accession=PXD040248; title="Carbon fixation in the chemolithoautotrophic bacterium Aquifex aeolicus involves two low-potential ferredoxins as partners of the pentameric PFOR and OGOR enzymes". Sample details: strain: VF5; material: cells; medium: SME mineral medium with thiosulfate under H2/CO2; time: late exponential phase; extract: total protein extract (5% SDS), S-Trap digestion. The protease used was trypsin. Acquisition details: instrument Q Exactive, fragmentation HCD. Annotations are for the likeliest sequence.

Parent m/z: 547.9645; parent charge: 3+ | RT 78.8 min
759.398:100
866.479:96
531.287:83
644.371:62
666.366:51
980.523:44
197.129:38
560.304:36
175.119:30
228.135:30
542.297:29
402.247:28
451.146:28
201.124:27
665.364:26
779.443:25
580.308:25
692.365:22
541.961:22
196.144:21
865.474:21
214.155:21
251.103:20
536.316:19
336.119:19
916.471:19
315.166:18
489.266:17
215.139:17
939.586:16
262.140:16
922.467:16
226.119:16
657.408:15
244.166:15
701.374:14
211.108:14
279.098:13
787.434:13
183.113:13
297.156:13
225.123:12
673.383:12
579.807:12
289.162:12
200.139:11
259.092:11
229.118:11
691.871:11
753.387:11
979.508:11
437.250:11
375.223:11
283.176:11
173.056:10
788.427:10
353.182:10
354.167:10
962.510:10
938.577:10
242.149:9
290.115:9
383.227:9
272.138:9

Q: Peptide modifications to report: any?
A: No, none to report.

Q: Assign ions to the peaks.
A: a2 214.155; b2-NH3 225.123; b2 242.149; y2 262.140; b3-H2O 353.182; b3-NH3 354.167; y3 375.223; y4 489.266; precursor-H2O+++ 541.961; precursor-H2O+++ isotope 542.297; y5 560.304; y10++ 579.807; b5-H2O 580.308; y6 673.383; y12-H2O++ 691.871; y12-NH3++ 692.365; y7 787.434; y8 916.471

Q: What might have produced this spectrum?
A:
1) QIEINKENIANLDK (very high, 99%)
Another precursor seems to contribute: INSLEVVYR, 2+, precursor 546.81. Ions: y1 175.119; b2 228.135; b3 315.166; y3 437.250; y4 536.316; y5 665.364; y7 865.474